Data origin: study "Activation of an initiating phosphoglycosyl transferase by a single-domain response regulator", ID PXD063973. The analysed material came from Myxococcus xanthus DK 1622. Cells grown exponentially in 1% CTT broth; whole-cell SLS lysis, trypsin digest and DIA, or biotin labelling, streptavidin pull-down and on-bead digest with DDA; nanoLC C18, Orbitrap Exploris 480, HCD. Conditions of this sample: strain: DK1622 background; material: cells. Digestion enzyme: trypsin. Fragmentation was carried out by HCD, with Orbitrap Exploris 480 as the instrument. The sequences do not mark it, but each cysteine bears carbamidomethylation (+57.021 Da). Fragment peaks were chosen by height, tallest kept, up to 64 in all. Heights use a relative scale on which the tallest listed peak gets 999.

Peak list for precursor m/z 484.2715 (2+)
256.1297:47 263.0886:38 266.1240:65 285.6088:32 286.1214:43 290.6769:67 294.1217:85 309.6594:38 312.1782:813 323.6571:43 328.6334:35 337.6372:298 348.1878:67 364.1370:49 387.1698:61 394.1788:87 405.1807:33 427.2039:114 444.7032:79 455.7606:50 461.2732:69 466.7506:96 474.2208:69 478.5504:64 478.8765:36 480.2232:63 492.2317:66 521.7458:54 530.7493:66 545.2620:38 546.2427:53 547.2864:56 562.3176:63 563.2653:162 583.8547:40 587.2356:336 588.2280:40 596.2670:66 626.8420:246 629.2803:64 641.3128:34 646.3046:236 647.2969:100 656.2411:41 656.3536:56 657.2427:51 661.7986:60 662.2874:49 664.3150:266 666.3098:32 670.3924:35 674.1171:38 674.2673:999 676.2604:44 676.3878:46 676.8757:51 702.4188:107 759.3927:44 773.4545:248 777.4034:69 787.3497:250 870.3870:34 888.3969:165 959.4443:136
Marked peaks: b3+ (266.1240) | y4+ (348.1878) | b5+ (394.1788) | y10++ (455.7606) | y5+ (461.2732) | y8+ (702.4188) | y9+ (773.4545)
Hits:
  GHAGAIISGGK - leaning, 80%
  anything else - doubtful, 20%
Precursor neutral mass: 966.528 Da